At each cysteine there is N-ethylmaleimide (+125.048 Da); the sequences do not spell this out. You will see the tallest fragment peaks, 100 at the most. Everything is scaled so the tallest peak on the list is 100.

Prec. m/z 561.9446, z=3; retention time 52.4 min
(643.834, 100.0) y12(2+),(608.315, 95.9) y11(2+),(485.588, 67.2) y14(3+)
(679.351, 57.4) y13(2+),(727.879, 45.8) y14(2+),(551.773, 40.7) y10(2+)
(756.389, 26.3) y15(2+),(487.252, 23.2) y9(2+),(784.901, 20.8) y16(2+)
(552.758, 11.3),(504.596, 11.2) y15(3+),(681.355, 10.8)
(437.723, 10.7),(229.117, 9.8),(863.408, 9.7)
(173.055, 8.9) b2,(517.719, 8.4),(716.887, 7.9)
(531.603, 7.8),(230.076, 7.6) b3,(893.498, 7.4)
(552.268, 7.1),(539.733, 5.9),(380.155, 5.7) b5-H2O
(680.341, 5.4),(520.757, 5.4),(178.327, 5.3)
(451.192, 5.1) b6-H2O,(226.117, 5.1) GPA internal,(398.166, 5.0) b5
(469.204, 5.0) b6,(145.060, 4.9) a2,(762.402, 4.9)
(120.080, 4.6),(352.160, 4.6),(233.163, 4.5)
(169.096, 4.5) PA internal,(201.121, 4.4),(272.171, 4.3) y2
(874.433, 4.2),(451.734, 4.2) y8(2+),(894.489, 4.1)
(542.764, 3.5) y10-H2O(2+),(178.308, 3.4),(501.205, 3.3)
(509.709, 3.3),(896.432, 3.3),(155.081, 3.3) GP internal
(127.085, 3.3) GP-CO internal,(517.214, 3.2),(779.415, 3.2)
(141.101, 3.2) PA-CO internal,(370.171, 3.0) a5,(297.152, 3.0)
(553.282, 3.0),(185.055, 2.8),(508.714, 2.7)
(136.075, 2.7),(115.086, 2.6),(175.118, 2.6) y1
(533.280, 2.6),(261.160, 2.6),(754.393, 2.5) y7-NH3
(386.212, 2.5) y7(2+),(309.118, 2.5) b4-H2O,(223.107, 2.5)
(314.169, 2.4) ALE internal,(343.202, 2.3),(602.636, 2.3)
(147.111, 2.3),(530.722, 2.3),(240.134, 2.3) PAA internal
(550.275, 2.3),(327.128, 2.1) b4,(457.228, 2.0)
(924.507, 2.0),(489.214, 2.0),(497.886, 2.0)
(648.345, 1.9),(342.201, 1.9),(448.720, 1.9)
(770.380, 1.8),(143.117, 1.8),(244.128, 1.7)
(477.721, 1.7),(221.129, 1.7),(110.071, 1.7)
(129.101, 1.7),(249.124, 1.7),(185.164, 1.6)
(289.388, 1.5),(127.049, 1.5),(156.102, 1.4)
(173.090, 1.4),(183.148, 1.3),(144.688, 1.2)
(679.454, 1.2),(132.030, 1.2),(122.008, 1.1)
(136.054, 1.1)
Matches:
#1 N(+0.98)GGPAALEAMAGQSRPR - 99%
Chemical formula: C68H114N24O24S; Theoretical neutral mass: 1682.8159 Da; Intensity explained: 71%; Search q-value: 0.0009; Neutral mass: 1682.812 Da

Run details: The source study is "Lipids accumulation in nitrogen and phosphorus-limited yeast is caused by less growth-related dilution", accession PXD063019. Organisms in this study: Yarrowia lipolytica and Rhodotorula toruloides. Cleaved with trypsin. Fragment ions were generated by HCD.